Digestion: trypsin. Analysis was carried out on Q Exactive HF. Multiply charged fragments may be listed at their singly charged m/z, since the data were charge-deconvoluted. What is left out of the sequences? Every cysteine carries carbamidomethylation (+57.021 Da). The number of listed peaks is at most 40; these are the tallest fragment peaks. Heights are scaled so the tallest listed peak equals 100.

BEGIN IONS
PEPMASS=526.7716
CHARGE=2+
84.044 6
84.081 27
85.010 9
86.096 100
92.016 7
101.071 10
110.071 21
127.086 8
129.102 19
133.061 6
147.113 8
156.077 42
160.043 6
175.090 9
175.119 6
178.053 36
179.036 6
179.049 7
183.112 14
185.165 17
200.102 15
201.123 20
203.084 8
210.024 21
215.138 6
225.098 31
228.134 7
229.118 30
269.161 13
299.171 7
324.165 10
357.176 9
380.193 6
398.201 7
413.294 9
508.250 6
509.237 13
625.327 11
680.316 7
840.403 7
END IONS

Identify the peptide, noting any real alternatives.
LDAQVQELH
Match confidence: 0.99
Alternative assignments: none close

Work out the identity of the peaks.
156.08: y1, 269.16: y2, 398.20: y3, 625.33: y5, 229.12: b2, 380.19: y3-H2O, 508.25: y4-H2O, 509.24: y4-NH3, 201.12: a2, 200.10: int AQ, 228.13: int QV, 299.17: int AQV, 357.18: int VQE, 84.04: immonium E-H2O, 86.10: immonium L/I, 101.07: immonium Q, 110.07: immonium H

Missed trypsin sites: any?
Missed cleavages: none.